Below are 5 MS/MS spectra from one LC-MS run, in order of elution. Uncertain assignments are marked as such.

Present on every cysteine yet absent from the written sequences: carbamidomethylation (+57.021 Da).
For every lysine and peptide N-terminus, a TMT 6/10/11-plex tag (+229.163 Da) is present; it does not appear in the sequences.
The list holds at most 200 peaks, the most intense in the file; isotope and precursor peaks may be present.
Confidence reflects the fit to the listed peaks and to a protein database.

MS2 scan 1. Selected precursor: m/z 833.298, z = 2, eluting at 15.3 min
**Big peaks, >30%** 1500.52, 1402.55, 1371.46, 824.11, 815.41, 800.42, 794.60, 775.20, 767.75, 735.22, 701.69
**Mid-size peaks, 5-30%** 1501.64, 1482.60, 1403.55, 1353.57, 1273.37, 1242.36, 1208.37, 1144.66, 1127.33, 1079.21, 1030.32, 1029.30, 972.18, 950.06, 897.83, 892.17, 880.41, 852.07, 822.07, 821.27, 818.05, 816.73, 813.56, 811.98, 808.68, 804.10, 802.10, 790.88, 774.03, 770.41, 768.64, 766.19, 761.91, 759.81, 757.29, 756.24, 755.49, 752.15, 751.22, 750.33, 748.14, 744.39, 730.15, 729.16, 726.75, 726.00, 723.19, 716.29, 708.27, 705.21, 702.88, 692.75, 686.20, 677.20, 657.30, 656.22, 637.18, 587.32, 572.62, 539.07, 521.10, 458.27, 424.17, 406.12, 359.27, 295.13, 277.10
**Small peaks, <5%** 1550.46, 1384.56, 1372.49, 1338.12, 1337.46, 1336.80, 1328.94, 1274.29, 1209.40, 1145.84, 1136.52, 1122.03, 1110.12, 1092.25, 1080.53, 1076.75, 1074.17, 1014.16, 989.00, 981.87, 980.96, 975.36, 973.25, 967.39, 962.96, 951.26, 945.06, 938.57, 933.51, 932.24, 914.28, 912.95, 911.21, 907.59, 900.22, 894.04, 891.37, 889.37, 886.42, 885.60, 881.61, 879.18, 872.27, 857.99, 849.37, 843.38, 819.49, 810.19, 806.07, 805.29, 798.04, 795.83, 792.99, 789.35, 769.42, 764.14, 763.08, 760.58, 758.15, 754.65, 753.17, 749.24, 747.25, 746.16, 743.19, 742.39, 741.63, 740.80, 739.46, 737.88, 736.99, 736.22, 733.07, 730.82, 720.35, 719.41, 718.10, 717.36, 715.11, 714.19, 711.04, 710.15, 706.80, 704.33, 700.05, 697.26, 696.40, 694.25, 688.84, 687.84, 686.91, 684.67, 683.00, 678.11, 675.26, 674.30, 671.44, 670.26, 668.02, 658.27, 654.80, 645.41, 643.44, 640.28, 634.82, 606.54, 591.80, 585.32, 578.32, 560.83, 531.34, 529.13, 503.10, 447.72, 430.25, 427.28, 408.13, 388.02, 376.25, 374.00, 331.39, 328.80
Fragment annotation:
* 295.13 = y2
* 424.17 = y3
* 539.07 = y4
* 1208.37 = y9
* 359.27 = b1
* 458.27 = b2
* 587.32 = b3
* 716.29 = b4
* 1127.33 = b7
* 1242.36 = b8
* 1371.46 = b9
* 1500.52 = b10
* 277.10 = y2-H2O
* 406.12 = y3-H2O
* 521.10 = y4-H2O
* 932.24 = y7-H2O
* 1029.30 = b7-H3PO4
* 1273.37 = b9-H3PO4
* 1402.55 = b10-H3PO4
* 430.25 = a2
* 824.11 = precursor-H2O++
* 717.36 = b4 isotope
* 1030.32 = b7-H3PO4 isotope
* 1274.29 = b9-H3PO4 isotope
* 1372.49 = b9 isotope
* 1403.55 = b10-H3PO4 isotope
* 1501.64 = b10 isotope
Likeliest peptide: EVEEDS[Phospho]EDEEM[Oxidation]
Certainty: secure, 99%
PTMs: phosphorylation on S6 and oxidation on M11
Formula: C59[13C]4H98N12[15N]O35PS
Calculated monoisotopic mass: 1664.5851 Da
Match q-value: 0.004
Source protein: Nucleolin (NCL, P19338)
Residues: 23-33
Neutral mass: 1664.581 Da

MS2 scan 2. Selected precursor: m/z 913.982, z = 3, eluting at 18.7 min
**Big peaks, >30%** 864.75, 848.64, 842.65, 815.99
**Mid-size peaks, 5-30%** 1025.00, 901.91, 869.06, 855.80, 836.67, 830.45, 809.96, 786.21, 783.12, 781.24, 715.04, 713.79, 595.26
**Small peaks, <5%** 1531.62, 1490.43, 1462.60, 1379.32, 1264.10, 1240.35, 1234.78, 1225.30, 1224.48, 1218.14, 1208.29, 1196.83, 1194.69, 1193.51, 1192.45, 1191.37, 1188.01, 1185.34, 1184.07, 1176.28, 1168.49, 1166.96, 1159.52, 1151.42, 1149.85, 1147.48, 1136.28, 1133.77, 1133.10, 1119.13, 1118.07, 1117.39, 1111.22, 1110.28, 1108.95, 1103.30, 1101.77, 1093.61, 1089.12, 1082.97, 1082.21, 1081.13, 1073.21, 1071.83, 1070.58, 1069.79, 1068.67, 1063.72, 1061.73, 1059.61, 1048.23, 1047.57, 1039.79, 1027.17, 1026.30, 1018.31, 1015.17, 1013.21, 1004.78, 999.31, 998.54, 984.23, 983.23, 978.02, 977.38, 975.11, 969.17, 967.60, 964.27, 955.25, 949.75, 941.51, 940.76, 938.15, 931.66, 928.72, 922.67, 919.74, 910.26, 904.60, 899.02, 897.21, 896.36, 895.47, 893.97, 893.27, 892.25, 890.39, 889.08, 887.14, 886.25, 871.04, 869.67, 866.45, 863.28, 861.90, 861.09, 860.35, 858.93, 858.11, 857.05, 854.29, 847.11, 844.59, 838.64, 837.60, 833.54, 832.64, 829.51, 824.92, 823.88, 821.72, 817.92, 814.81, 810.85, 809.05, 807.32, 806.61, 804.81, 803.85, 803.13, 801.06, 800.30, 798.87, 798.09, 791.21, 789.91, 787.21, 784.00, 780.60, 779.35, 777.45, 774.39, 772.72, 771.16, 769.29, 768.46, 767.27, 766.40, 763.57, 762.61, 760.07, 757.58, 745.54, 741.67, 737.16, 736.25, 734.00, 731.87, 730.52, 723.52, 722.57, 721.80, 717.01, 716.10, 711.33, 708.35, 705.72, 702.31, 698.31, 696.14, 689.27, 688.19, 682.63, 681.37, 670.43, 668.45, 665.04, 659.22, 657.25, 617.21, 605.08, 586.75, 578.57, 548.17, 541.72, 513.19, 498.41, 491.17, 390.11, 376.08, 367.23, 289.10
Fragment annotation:
* 390.11 = y4
* 548.17 = y6
* 786.21 = y8
* 858.11 = y15++
* 595.26 = b3
* 513.19 = b7++
* 830.45 = b12++
* 1013.21 = b15++
* 617.21 = y7-H3PO4
* 688.19 = y8-H3PO4
* 983.23 = y10-H3PO4
* 809.05 = y15-H3PO4++
* 864.75 = b13-H3PO4++
* 928.72 = b14-H3PO4++
* 964.27 = b15-H3PO4++
* 689.27 = y8-H3PO4 isotope
* 787.21 = y8 isotope
* 984.23 = y10-H3PO4 isotope
Likeliest peptide: HLDGEEDGS[Phospho]S[Phospho]DQS[Phospho]QAS[Phospho]GTTGGR
Certainty: probable, 90%
PTMs: phosphorylation on S9, phosphorylation on S10, phosphorylation on S13 and phosphorylation on S16
Formula: C91[13C]4H155N30[15N]O55P4
Calculated monoisotopic mass: 2738.9340 Da
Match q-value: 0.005
Source protein: Melanoma-associated antigen D2 (MAGED2, Q9UNF1)
Residues: 182-203
Neutral mass: 2738.924 Da

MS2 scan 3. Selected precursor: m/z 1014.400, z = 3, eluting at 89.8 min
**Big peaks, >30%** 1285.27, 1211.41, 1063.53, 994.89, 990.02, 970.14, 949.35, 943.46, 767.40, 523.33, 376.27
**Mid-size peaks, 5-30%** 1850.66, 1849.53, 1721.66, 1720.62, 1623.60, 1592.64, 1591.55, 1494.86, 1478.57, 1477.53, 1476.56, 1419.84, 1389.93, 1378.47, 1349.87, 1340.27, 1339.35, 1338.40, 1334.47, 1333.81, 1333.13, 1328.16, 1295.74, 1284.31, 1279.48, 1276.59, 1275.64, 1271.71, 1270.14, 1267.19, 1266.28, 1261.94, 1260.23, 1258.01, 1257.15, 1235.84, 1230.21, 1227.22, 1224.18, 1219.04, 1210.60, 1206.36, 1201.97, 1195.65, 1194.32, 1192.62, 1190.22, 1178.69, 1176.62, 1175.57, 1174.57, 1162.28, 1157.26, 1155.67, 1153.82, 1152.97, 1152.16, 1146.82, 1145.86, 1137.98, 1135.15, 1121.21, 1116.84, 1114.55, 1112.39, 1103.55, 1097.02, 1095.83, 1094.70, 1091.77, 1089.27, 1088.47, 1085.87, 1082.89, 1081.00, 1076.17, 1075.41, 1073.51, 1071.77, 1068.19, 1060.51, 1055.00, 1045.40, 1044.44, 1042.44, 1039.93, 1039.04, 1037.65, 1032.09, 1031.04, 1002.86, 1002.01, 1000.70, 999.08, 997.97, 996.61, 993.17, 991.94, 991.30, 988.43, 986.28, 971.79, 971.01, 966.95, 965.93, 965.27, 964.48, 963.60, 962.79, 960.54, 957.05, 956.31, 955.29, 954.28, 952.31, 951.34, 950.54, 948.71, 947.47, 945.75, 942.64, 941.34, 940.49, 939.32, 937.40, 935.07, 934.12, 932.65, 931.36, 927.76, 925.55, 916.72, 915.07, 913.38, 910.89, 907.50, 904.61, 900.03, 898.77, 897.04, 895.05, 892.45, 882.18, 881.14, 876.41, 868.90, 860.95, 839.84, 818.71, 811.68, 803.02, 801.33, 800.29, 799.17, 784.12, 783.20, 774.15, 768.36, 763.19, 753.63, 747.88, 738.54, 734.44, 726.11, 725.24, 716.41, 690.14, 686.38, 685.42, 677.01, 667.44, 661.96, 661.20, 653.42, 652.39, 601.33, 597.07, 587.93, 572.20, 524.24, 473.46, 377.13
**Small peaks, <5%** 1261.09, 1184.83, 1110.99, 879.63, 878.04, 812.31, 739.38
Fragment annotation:
* 376.27 = y1
* 523.33 = y2
* 652.39 = y3
* 767.40 = y4
* 1063.53 = y6
* 1192.62 = y7
* 783.20 = y10++
* 839.84 = y11++
* 897.04 = y12++
* 1349.87 = y19++
* 685.42 = b4
* 1476.56 = b10
* 1591.55 = b11
* 1720.62 = b12
* 925.55 = b13++
* 990.02 = b14++
* 1137.98 = b16++
* 1195.65 = b17++
* 1260.23 = b18++
* 1045.40 = y6-H2O
* 734.44 = y10-H3PO4++
* 931.36 = y13-H3PO4++
* 949.35 = b6-H2O
* 876.41 = b13-H3PO4++
* 1211.41 = b18-H3PO4++
* 377.13 = y1 isotope
* 524.24 = y2 isotope
* 653.42 = y3 isotope
* 686.38 = b4 isotope
* 768.36 = y4 isotope
* 950.54 = b6-H2O isotope
* 1477.53 = b10 isotope
* 1592.64 = b11 isotope
* 1721.66 = b12 isotope
Likeliest peptide: LNDLDS[Phospho]DS[Phospho]NLDEEES[Phospho]EDEFK
Certainty: probable, 95%
PTMs: phosphorylation on S6, phosphorylation on S8 and phosphorylation on S15
Formula: C111[13C]8H186N25[15N]2O59P3
Calculated monoisotopic mass: 3040.1806 Da
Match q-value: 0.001
Source protein: Remodeling and spacing factor 1 (RSF1, Q96T23)
Residues: 1091-1110
Neutral mass: 3040.178 Da

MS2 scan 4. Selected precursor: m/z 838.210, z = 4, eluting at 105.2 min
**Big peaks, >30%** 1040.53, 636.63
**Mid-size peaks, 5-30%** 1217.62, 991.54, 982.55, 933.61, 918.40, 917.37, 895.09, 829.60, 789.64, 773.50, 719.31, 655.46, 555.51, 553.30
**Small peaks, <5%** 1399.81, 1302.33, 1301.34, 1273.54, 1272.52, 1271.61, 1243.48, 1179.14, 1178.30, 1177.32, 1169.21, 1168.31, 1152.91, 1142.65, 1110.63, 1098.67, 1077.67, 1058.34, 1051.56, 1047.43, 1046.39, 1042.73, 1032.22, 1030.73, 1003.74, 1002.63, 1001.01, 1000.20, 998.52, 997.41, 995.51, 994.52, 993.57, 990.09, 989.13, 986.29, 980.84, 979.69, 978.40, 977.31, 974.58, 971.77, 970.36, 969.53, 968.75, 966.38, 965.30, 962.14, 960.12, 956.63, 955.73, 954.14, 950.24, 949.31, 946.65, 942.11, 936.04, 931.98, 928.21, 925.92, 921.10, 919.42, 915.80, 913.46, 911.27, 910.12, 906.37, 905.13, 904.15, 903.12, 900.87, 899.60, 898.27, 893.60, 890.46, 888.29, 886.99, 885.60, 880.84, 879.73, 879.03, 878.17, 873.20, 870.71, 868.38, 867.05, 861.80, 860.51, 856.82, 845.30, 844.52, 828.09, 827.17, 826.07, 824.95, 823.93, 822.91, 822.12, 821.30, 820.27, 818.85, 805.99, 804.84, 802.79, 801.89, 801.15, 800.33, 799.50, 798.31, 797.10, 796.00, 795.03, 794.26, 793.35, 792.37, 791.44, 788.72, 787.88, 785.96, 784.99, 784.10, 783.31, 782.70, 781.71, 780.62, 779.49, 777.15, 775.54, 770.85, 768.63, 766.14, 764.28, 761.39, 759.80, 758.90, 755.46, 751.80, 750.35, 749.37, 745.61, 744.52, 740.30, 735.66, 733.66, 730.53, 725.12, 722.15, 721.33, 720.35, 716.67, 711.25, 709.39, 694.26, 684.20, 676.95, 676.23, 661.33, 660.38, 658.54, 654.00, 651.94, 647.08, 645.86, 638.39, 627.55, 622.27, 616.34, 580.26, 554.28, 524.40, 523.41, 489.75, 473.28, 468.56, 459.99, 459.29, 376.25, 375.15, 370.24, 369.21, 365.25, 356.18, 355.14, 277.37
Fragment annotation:
* 369.21 = y3
* 553.30 = y5
* 749.37 = y7
* 820.27 = y8
* 917.37 = y9
* 1046.39 = y10
* 1271.61 = y12
* 636.63 = y12++
* 555.51 = b8++
* 1040.53 = b17++
* 1217.62 = b20++
* 844.52 = b14-H3PO4++
* 991.54 = b17-H3PO4++
* 554.28 = y5 isotope
* 821.30 = y8 isotope
Likeliest peptide: VEVSPVLRPPITTS[Phospho]PPVPQEPAPVPSPPR
Certainty: favoured, 70%
Alternatives: VEVSPVLRPPIT[Phospho]TSPPVPQEPAPVPSPPR [outside chance, 15%]; VEVS[Phospho]PVLRPPITTSPPVPQEPAPVPSPPR [outside chance, 10%]; VEVSPVLRPPITT[Phospho]SPPVPQEPAPVPSPPR [outside chance, 5%]
Source protein: Histone-lysine N-methyltransferase 2B (KMT2B, Q9UMN6)
Residues: 557-585
Neutral mass: 3348.811 Da

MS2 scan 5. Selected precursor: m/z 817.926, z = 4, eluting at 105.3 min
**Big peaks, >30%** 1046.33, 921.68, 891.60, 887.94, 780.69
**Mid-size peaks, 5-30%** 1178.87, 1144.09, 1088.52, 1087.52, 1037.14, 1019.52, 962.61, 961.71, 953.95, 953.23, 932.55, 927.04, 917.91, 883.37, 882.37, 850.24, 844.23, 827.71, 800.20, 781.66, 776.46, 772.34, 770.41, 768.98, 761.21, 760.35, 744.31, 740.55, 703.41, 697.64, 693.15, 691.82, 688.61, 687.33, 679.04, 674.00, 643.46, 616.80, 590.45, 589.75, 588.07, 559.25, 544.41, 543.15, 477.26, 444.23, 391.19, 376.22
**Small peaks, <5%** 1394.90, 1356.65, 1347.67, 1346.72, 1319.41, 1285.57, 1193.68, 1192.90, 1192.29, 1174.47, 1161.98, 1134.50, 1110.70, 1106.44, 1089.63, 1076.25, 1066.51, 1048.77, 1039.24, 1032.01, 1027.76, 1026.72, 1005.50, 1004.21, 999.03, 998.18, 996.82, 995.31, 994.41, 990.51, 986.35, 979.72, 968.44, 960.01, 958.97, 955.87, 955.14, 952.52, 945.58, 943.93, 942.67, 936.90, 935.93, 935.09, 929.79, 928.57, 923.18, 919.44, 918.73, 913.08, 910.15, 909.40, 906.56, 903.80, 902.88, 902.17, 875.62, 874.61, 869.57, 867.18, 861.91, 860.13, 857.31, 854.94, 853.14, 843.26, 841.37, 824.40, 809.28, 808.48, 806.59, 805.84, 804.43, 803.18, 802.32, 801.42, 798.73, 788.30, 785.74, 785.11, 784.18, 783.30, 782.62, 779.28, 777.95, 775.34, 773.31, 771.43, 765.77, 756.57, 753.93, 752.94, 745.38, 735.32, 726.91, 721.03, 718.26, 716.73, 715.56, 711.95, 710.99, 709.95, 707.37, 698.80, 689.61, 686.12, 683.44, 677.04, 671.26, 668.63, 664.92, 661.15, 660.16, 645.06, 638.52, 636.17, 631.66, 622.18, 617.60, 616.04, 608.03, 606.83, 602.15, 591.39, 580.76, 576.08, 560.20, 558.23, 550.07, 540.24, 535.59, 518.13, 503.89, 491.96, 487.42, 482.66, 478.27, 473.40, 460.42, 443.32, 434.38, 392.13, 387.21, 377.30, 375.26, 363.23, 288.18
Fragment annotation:
* 288.18 = y2
* 387.21 = y3
* 444.23 = y4
* 543.15 = y5
* 671.26 = y6
* 772.34 = y7
* 990.51 = y9
* 1087.52 = y10
* 544.41 = y10++
* 1046.33 = y21++
* 558.23 = b4
* 687.33 = b5
* 788.30 = b6
* 589.75 = b10++
* 1346.72 = b12
* 770.41 = b6-H2O
* 927.04 = b18-H3PO4++
* 760.35 = a6
* 744.31 = y15-NH3++ or y15-H2O++
* 771.43 = b6-H2O isotope
* 1088.52 = y10 isotope
* 1347.67 = b12 isotope
Likeliest peptide: LGSAETPPPVPAPGS[Phospho]PVSGSSPFATQVGVIR
Certainty: secure, 98%
PTMs: phosphorylation on S15
Formula: C140[13C]4H232N36[15N]O47P
Calculated monoisotopic mass: 3267.6743 Da
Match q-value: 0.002
Source protein: Transcription intermediary factor 1-alpha (TRIM24, O15164)
Residues: 96-126
Neutral mass: 3267.675 Da

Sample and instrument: The sample under study is from Homo sapiens. The sample: strain: HEK293T; material: cells; extract: phosphopeptide enrichment (Fe-NTA); fraction: 1. Protein digestion was performed with trypsin. MS/MS on Orbitrap Fusion Lumos, fragmentation by CID. Low-resolution MS/MS; allow 0.5 m/z on fragment masses.